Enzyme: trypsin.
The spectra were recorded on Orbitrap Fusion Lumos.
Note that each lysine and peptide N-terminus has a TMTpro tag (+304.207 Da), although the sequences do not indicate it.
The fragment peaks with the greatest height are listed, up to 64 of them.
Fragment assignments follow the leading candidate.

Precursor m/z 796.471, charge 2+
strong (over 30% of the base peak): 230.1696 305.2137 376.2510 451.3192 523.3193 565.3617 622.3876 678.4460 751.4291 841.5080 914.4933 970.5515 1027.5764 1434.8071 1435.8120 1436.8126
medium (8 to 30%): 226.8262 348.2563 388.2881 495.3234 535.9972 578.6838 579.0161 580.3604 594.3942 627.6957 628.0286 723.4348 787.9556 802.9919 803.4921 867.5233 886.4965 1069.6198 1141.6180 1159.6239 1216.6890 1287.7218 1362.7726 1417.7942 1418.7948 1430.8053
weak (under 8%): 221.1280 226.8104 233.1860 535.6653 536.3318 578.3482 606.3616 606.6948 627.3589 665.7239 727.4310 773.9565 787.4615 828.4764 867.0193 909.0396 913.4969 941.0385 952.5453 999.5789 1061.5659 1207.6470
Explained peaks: 451.3192 is y1 | 565.3617 is y2 | 678.4460 is y3 | 841.5080 is y4 | 970.5515 is y5 | 1069.6198 is y6 | 1216.6890 is y7 | 376.2510 is b1 | 523.3193 is b2 | 622.3876 is b3 | 751.4291 is b4 | 914.4933 is b5 | 1027.5764 is b6 | 1141.6180 is b7 | 952.5453 is y5-H2O | 348.2563 is a1 | 495.3234 is a2 | 594.3942 is a3 | 723.4348 is a4 | 886.4965 is a5 | 999.5789 is a6 | 787.4615 is prec-H2O++ | 787.9556 is prec-NH3++ | 305.2137 is cleaved tag
Sequences that fit: {"AFVEYLNK": "near certain, 99%"}
PTMs: only the fixed ones; Elemental formula: C63[13C]14H120N12[15N]4O19; Calculated mass: 1590.9267 Da; Share of listed intensity explained: 57%; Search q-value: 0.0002